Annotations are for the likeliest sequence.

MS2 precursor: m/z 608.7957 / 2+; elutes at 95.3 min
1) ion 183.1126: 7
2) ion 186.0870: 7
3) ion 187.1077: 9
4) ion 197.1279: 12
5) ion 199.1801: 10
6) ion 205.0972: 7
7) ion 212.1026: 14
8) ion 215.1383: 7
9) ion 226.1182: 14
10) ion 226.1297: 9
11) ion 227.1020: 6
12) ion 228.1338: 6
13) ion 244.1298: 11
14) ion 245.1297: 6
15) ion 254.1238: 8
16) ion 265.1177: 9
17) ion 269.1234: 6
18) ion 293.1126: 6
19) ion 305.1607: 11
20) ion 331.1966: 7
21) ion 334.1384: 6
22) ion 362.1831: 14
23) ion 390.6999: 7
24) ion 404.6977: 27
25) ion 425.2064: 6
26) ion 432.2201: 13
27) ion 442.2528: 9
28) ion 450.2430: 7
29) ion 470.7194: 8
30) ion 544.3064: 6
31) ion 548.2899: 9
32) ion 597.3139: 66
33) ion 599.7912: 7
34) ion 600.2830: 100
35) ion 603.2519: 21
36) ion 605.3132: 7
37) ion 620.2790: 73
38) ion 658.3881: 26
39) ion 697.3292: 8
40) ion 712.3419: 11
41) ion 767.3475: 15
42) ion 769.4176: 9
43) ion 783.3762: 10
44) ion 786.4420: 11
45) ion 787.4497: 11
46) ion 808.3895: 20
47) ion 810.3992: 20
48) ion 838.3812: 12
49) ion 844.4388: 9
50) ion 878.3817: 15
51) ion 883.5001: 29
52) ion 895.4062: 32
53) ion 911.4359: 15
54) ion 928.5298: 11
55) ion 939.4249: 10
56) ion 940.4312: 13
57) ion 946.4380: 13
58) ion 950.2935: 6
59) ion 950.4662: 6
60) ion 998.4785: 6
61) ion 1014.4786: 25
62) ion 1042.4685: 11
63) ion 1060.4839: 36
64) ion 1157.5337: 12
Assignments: 205.10 internal GF, 254.12 b2-17, 305.16 y2-17, 334.14 internal ADF, 362.18 y3-17, 450.24 y4, 597.31 y5, 599.79 precursor-18^2, 600.28 precursor-17^2, 603.25 b5-17, 620.28 b5, 712.34 y6, 767.35 b6, 783.38 y7, 838.38 b7, 878.38 b8-17, 895.41 b8, 946.44 y8, 1014.48 a9, 1042.47 b9, 1060.48 y9
Possible sequences:
1. RNYADFAGFR [99%]
Theoretical neutral mass: 1215.5785 Da | Mass error: -1.4 ppm | Matched intensity: 52% | Protein: NADH:ubiquinone oxidoreductase intermediate-associated protein 30 domain-containing protein (CT2083, Q8KAS2) | Neutral mass: 1215.577 Da | Residues whose order the peaks leave open: none

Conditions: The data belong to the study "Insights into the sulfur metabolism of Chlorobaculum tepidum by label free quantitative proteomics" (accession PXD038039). Source organism: Chlorobaculum tepidum TLS. Sample conditions: material: whole cell lysate; time: 40 hours post incubation. Proteolysis was carried out with trypsin. Fragmentation = HCD.